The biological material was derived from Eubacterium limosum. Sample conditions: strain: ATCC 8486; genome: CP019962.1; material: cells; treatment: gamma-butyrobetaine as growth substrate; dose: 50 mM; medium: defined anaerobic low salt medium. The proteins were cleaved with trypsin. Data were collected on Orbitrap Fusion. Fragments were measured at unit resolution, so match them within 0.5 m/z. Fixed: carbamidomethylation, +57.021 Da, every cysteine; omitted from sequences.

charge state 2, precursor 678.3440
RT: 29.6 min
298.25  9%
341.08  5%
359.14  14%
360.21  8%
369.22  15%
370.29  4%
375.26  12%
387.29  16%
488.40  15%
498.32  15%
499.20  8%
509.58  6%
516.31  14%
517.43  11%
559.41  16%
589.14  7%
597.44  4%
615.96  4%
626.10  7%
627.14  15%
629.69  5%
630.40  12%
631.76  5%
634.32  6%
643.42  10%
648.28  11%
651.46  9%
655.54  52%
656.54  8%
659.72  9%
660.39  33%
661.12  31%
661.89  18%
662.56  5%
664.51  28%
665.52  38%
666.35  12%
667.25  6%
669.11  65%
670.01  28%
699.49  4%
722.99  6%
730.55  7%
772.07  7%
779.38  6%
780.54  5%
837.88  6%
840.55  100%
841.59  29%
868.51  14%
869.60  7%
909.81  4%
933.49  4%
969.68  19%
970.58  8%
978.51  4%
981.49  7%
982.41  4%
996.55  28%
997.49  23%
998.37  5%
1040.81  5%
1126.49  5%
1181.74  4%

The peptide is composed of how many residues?
It has 13 residues.

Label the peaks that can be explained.
b3-H2O	298.25
b4-H2O	369.22
b4-H2O isotope	370.29
y3	375.26
b4	387.29
y4	488.40
b5-H2O	498.32
b5	516.31
y5	559.41
y6	630.40
precursor-H2O 2+	669.11
b8-H2O	779.38
y8	840.55
y8 isotope	841.59
b9	868.51
b9 isotope	869.60
y9	969.68
y9 isotope	970.58
b10	981.49
b10 isotope	982.41
y10	1040.81
b12	1181.74

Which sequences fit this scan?
- EDAAEPLAALEAR (0.99)